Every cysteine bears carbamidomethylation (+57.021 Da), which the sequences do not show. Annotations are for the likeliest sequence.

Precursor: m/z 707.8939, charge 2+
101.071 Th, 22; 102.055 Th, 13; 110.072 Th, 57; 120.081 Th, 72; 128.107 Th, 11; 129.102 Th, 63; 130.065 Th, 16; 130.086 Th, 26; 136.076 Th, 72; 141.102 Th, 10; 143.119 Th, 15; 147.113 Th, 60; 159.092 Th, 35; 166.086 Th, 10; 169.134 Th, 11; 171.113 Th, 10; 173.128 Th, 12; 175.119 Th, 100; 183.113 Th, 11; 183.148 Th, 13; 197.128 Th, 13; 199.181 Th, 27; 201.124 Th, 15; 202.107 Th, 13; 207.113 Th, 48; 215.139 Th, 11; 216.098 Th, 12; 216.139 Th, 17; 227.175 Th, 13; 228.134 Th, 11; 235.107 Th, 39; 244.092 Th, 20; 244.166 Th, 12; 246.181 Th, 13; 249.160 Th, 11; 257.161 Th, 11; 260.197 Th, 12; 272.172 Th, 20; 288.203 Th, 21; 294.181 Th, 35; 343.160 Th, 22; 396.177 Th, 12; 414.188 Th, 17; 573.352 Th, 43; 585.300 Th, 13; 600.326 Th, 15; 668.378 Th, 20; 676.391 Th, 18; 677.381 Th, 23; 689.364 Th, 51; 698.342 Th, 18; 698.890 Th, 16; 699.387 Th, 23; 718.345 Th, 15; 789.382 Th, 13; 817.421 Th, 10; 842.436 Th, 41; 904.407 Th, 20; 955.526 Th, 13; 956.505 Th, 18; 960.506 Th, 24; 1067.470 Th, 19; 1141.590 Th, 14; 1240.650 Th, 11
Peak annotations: 102.055 -> imm. E; 159.092 -> imm. W; 175.119 -> y1; 216.098 -> b3; 257.161 -> y2-NH3; 573.352 -> y4; 698.890 -> parent-H2O(2+); 699.387 -> parent-NH3(2+); 817.421 -> y6; 842.436 -> b8; 955.526 -> b9; 1141.590 -> b10
Hits:
- GGTLLREDLWVR [0.99]
PTMs: none; Elemental formula: C63H103N19O18; Error: +0.3 ppm; Matched intensity: 22%; Bonds covered: 6 of 11; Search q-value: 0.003; Protein: N-acetylglucosamine-6-phosphate deacetylase (Amdhd2, Q8JZV7); Protein's organism: Mus musculus; Stretches of unproven order: G1-T3, L4-R6, E7-D8

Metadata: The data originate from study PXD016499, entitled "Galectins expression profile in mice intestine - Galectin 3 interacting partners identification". The sample analysed here came from Mus musculus. The digesting enzyme was trypsin. Fragmentation used: HCD.